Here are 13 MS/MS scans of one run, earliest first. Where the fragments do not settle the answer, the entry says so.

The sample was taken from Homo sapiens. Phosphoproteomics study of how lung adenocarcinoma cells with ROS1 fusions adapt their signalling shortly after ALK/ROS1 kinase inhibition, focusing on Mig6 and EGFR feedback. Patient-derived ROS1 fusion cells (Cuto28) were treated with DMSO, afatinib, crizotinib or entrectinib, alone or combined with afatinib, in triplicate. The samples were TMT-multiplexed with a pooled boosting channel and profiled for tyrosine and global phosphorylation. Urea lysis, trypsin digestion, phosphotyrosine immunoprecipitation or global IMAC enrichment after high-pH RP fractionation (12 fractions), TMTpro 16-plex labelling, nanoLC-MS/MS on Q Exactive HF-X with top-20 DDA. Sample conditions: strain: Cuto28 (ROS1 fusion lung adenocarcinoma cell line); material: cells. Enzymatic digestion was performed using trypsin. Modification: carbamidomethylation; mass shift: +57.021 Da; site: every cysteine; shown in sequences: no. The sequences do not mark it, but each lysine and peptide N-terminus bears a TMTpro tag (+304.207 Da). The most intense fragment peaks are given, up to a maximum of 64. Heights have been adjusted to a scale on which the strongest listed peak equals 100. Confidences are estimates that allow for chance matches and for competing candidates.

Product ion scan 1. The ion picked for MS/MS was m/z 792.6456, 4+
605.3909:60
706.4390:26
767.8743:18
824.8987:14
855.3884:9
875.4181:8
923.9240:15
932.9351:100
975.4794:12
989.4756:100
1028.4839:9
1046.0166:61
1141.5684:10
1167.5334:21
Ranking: {"NTDYTELHQQNTDLIY[Phospho]QTGPK": "very strong"}
Modifications: phosphorylation on Y16; Bonds covered: 11 of 20; Taxon: Homo sapiens
What each peak is:
605.3909:60 y3
706.4390:26 y4
767.8743:18 b10^2
824.8987:14 b11^2
855.3884:9 ?
875.4181:8 b12^2
923.9240:15 b13-H2O^2
932.9351:100 b13^2
975.4794:12 ?
989.4756:100 b14^2
1028.4839:9 b6
1046.0166:61 b15^2
1141.5684:10 b7
1167.5334:21 b16^2

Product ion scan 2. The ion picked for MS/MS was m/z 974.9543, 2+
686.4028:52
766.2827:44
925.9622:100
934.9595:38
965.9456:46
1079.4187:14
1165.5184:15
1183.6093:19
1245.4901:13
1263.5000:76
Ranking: {"MHLPSPTDSNFY[Phospho]R": "moderate", "MHLPSPTDS[Phospho]NFYR": "very weak"}
Too few site-determining ions to place the modification firmly.
Taxon: Homo sapiens
What each peak is for the first candidate:
686.4028:52 b3
766.2827:44 y5
925.9622:100 precursor-H3PO4^2
934.9595:38 ?
965.9456:46 precursor-H2O^2
1079.4187:14 y8
1165.5184:15 ?
1183.6093:19 b8
1245.4901:13 y10-H2O
1263.5000:76 y10

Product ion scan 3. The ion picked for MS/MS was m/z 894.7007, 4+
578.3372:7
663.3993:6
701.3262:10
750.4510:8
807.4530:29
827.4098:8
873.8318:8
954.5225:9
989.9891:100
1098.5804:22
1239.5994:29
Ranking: {"TSLGSGFGSPSVTDPRPLNPSAY[Phospho]SSTTLPAAR": "weak"}
What each peak is:
578.3372:7 PRPLN internal
663.3993:6 b4
701.3262:10 y13^2
750.4510:8 ?
807.4530:29 b6
827.4098:8 ?
873.8318:8 ?
954.5225:9 b7
989.9891:100 y18^2
1098.5804:22 b9
1239.5994:29 y23^2

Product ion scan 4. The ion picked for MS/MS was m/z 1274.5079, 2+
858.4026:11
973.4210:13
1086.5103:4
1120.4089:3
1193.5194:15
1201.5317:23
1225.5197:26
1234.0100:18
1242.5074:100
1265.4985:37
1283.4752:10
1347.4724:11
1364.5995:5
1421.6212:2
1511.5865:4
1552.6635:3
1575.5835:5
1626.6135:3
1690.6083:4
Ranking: {"SMGYDDLDYGMM[Oxidation]SDY[Phospho]GTAR": "strong"}
Modifications: oxidation on M12 and phosphorylation on Y15; Bonds covered: 7 of 18; Taxon: Homo sapiens
What each peak is:
858.4026:11 b5
973.4210:13 b6
1086.5103:4 b7
1120.4089:3 y10-CH4SO
1193.5194:15 ?
1201.5317:23 b8
1225.5197:26 precursor-H3PO4^2
1234.0100:18 ?
1242.5074:100 precursor-CH4SO^2
1265.4985:37 precursor-H2O^2
1283.4752:10 y11-CH4SO
1347.4724:11 y11
1364.5995:5 b9
1421.6212:2 b10
1511.5865:4 y13-CH4SO
1552.6635:3 b11
1575.5835:5 y13
1626.6135:3 y14-CH4SO
1690.6083:4 y14

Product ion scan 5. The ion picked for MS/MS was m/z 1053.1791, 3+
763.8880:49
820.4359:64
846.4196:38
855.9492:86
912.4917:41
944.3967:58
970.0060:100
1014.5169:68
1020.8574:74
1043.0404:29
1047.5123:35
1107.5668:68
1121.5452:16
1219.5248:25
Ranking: {"KSTGSVDY[Phospho]LALDFQPSSPS[Phospho]PHR": "weak", "KSTGSVDY[Phospho]LALDFQPSS[Phospho]PSPHR": "very weak"}
Too few site-determining ions to place the modification firmly.
What each peak is for the first candidate:
763.8880:49 b8^2
820.4359:64 b9^2
846.4196:38 y8-H3PO4
855.9492:86 b10^2
912.4917:41 b11^2
944.3967:58 y8
970.0060:100 b12^2
1014.5169:68 ?
1020.8574:74 ?
1043.0404:29 ?
1047.5123:35 ?
1107.5668:68 b14^2
1121.5452:16 y10-H3PO4
1219.5248:25 y10

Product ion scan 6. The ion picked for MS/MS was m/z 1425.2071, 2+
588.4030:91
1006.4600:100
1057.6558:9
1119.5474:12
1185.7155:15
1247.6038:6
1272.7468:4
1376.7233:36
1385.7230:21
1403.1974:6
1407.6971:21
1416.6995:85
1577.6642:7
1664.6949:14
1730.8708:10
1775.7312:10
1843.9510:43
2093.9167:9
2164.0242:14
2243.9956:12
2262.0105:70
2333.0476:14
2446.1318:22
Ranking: {"VLAPASTLQSSY[Phospho]QIPTENSMTAR": "strong"}
Modifications: phosphorylation on Y12; Bonds covered: 10 of 22; Taxon: Homo sapiens
What each peak is:
588.4030:91 b3
1006.4600:100 y9
1057.6558:9 b8
1119.5474:12 y10
1185.7155:15 b9
1247.6038:6 y11
1272.7468:4 b10
1376.7233:36 ?
1385.7230:21 ?
1403.1974:6 ?
1407.6971:21 ?
1416.6995:85 precursor-NH3^2
1577.6642:7 y13
1664.6949:14 y14
1730.8708:10 b13
1775.7312:10 y15-NH3
1843.9510:43 b14
2093.9167:9 y18
2164.0242:14 ?
2243.9956:12 y20-H2O
2262.0105:70 y20
2333.0476:14 y21
2446.1318:22 y22

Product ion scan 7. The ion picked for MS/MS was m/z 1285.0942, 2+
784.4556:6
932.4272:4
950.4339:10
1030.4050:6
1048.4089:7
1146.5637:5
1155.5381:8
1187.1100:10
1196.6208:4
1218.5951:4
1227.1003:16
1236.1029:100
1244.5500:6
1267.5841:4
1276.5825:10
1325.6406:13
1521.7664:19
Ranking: {"SDSAS[Phospho]SEPVGIY[Phospho]QGFEK": "very weak", "SDS[Phospho]ASSEPVGIY[Phospho]QGFEK": "very weak", "S[Phospho]DSASSEPVGIY[Phospho]QGFEK": "very weak", "SDSASS[Phospho]EPVGIY[Phospho]QGFEK": "very weak"}
Too few site-determining ions to place the modification firmly.
Taxon: Homo sapiens
What each peak is for the first candidate:
784.4556:6 y4
932.4272:4 ?
950.4339:10 b7-H3PO4
1030.4050:6 b7-H2O
1048.4089:7 b7
1146.5637:5 b9-H3PO4
1155.5381:8 y6
1187.1100:10 ?
1196.6208:4 ?
1218.5951:4 ?
1227.1003:16 ?
1236.1029:100 precursor-H3PO4^2
1244.5500:6 b9
1267.5841:4 ?
1276.5825:10 precursor-NH3^2
1325.6406:13 y8
1521.7664:19 y10

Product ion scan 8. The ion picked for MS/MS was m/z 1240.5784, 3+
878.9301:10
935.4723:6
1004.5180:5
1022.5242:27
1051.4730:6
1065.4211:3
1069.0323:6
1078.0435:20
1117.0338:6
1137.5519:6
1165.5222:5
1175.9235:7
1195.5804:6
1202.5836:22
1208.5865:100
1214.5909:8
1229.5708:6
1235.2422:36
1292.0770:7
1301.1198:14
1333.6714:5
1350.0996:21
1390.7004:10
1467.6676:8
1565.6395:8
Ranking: {"WDSY[Phospho]ENLSADGEVLHTQGPVDGSLY[Phospho]AK": "moderate", "WDS[Phospho]YENLSADGEVLHTQGPVDGSLY[Phospho]AK": "very weak"}
Too few site-determining ions to place the modification firmly.
Taxon: Homo sapiens
What each peak is for the first candidate:
878.9301:10 y13^2
935.4723:6 y14^2
1004.5180:5 y6-H2O
1022.5242:27 y6
1051.4730:6 ?
1065.4211:3 b5
1069.0323:6 y17-H2O^2
1078.0435:20 y17^2
1117.0338:6 ?
1137.5519:6 y7
1165.5222:5 b17^2
1175.9235:7 ?
1195.5804:6 ?
1202.5836:22 ?
1208.5865:100 ?
1214.5909:8 y20^2
1229.5708:6 ?
1235.2422:36 ?
1292.0770:7 b20^2
1301.1198:14 ?
1333.6714:5 y9
1350.0996:21 ?
1390.7004:10 y10
1467.6676:8 ?
1565.6395:8 b10

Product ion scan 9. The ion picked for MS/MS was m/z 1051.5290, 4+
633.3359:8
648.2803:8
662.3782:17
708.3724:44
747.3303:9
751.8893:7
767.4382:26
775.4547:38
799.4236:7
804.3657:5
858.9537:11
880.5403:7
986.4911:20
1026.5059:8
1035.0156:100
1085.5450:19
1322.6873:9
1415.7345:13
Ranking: {"ELDLPSQDNVSLTSTETPPPLY[Phospho]VGPCQLGMQK": "strong"}
Modifications: phosphorylation on Y22; Bonds covered: 9 of 31; Taxon: Homo sapiens
What each peak is:
633.3359:8 y8^2
648.2803:8 PPPLY[Phospho] internal
662.3782:17 b3
708.3724:44 ?
747.3303:9 ?
751.8893:7 ?
767.4382:26 y4
775.4547:38 b4
799.4236:7 ?
804.3657:5 ?
858.9537:11 ?
880.5403:7 ?
986.4911:20 y14^2
1026.5059:8 y15-NH3^2
1035.0156:100 y15^2
1085.5450:19 y16^2
1322.6873:9 y9
1415.7345:13 b10

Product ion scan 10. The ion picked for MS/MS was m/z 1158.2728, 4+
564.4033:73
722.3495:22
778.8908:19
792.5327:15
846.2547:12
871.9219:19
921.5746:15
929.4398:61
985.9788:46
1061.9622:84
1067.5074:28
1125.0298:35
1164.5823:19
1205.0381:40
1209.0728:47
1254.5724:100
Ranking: {"SLEELADEHDLGEDIYDCVPCEDGGDDIY[Phospho]EDIIK": "strong"}
Modifications: phosphorylation on Y29; Bonds covered: 11 of 33; Taxon: Homo sapiens
What each peak is:
564.4033:73 y2
722.3495:22 b10^2
778.8908:19 b11^2
792.5327:15 ?
846.2547:12 ?
871.9219:19 b13^2
921.5746:15 ?
929.4398:61 b14^2
985.9788:46 b15^2
1061.9622:84 y15^2
1067.5074:28 b16^2
1125.0298:35 b17^2
1164.5823:19 y6
1205.0381:40 b18^2
1209.0728:47 ?
1254.5724:100 b19^2

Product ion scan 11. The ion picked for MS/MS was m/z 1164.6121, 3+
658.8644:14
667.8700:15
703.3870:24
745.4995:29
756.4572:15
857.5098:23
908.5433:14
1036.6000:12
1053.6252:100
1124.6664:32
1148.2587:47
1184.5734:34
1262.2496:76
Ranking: {"VDLIYQNTTAMTIY[Phospho]ENLAPVTTFGK": "weak", "VDLIYQNT[Phospho]TAMTIYENLAPVTTFGK": "very weak", "VDLIYQNTT[Phospho]AMTIYENLAPVTTFGK": "very weak"}
Too few site-determining ions to place the modification firmly.
Taxon: Homo sapiens
What each peak is for the first candidate:
658.8644:14 ?
667.8700:15 ?
703.3870:24 ?
745.4995:29 ?
756.4572:15 y4
857.5098:23 y5
908.5433:14 b5
1036.6000:12 b6
1053.6252:100 y7
1124.6664:32 y8
1148.2587:47 ?
1184.5734:34 ?
1262.2496:76 ?

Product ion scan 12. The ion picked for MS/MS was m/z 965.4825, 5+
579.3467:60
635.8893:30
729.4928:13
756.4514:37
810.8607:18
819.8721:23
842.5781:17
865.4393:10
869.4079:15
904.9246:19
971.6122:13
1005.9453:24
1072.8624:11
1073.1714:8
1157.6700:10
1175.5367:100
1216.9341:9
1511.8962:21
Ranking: {"IIPTLEEGLQLPS[Phospho]PTATSQLPLESDAVECLNYQHY[Phospho]K": "weak", "IIPTLEEGLQLPS[Phospho]PTATSQLPLESDAVECLNY[Phospho]QHYK": "very weak", "IIPTLEEGLQLPSPTATS[Phospho]QLPLESDAVECLNYQHY[Phospho]K": "very weak", "IIPTLEEGLQLPSPTAT[Phospho]SQLPLESDAVECLNYQHY[Phospho]K": "very weak"}
Too few site-determining ions to place the modification firmly.
What each peak is for the first candidate:
579.3467:60 ?
635.8893:30 ?
729.4928:13 b4
756.4514:37 ?
810.8607:18 y9-H2O^2
819.8721:23 y9^2
842.5781:17 b5
865.4393:10 ?
869.4079:15 y10^2
904.9246:19 y11^2
971.6122:13 b6
1005.9453:24 y13^2
1072.8624:11 ?
1073.1714:8 ?
1157.6700:10 b8
1175.5367:100 y16^2
1216.9341:9 ?
1511.8962:21 b11

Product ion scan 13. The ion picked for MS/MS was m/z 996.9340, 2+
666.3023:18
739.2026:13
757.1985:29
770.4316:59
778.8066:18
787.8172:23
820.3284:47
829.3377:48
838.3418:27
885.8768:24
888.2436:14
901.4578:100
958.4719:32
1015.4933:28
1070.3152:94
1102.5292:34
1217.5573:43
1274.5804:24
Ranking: {"GNFFMGGSDGGY[Phospho]TIW": "strong"}
Modifications: phosphorylation on Y12; Bonds covered: 6 of 14; Taxon: Homo sapiens
What each peak is:
666.3023:18 ?
739.2026:13 ?
757.1985:29 ?
770.4316:59 ?
778.8066:18 ?
787.8172:23 ?
820.3284:47 ?
829.3377:48 ?
838.3418:27 ?
885.8768:24 ?
888.2436:14 ?
901.4578:100 b5
958.4719:32 b6
1015.4933:28 b7
1070.3152:94 ?
1102.5292:34 b8
1217.5573:43 b9
1274.5804:24 b10